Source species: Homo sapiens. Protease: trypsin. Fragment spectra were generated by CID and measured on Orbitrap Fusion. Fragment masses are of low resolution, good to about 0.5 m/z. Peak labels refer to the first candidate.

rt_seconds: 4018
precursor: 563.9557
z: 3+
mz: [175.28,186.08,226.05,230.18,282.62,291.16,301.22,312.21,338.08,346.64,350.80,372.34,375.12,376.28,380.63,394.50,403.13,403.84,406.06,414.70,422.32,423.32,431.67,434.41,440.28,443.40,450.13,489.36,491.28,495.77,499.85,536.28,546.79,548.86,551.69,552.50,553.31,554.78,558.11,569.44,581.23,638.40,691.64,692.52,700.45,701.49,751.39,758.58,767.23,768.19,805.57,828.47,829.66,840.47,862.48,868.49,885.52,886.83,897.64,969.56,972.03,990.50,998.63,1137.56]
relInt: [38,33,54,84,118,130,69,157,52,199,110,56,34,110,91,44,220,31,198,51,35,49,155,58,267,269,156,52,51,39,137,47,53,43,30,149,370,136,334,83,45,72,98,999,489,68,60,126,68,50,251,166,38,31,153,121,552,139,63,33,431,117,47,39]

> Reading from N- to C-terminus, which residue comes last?
Arginine, i.e. R.

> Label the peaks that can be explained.
y1 +R (175.28), y2 +H (312.21), y3 +Q (440.28), y4 +L (553.31), y5 +F (700.45), y5^2+ (350.80), y6 +Q (828.47), y7 +G (885.52), y7^2+ (443.40), y8 +L (998.63), y8^2+ (499.85), y9^3+ +Q (376.28), b1 +(+229.16)-A (301.22), b2 +C(+45.99) (450.13), b4 +NQ (692.52), b5 +L (805.57), b6 +G (862.48), b6^2+ (431.67), b7 +Q (990.50), b7^2+ (495.77), b8 +F (1137.56), b8^2+ (569.44), b11^2+ +LQH (758.58), y7-NH3 (868.49), prec-H2O^3+ (558.11), y5 iso1 (701.49), y6 iso1 (829.66)

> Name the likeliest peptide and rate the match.
(+229.16)-AC(+45.99)NQLGQFLQHR (0.99)

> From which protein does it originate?
AP-2 complex subunit alpha-1 (AP2A1, O95782), residues 330 to 341 (not unique: other genes encoding it, 1).